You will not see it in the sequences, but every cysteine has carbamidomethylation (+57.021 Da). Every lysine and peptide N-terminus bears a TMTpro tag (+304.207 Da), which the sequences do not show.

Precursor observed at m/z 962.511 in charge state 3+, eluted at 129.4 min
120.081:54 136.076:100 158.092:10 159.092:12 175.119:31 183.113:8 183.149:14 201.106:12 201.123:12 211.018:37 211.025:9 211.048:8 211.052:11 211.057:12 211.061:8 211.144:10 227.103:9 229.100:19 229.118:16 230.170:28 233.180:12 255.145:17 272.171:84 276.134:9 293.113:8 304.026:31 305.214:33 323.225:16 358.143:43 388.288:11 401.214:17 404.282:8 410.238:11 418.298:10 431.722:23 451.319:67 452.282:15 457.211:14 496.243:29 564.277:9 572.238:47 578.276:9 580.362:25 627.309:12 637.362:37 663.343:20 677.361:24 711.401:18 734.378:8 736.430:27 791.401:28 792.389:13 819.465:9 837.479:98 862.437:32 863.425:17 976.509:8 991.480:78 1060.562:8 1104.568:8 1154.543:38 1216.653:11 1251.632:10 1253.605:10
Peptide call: FGQVTPMEVDILFQLADLYEPR [99%]
Chemical formula: C127[13C]7H206N28[15N]2O38S
Bond coverage: 14 of 21
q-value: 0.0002
Source protein: Electrogenic aspartate/glutamate antiporter SLC25A13, mitochondrial (Slc25a13, F1LZW6)
Organism: Rattus norvegicus
Neutral mass: 2884.511 Da
Interpreted peaks:
m/z 120.081: immonium F
m/z 136.076: immonium Y
m/z 158.092: y1-17
m/z 175.119: y1
m/z 255.145: y2-17
m/z 272.171: y2
m/z 305.214: intact tag
m/z 358.143: internal PME
m/z 401.214: y3
m/z 452.282: b1
m/z 457.211: internal PMEV
m/z 564.277: y4
m/z 572.238: internal PMEVD
m/z 637.362: b3
m/z 677.361: y5
m/z 736.430: b4
m/z 792.389: y6
m/z 819.465: b5-18
m/z 837.479: b5
m/z 863.425: y7
m/z 976.509: y8
m/z 1104.568: y9
m/z 1251.632: y10

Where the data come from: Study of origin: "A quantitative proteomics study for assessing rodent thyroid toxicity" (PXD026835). The sample was sourced from Rattus norvegicus. Recorded for this sample: strain: Wistar (RjHan:WI), male; material: liver; fraction: 2. The sample was digested using trypsin. These are HCD spectra acquired on Q Exactive HF.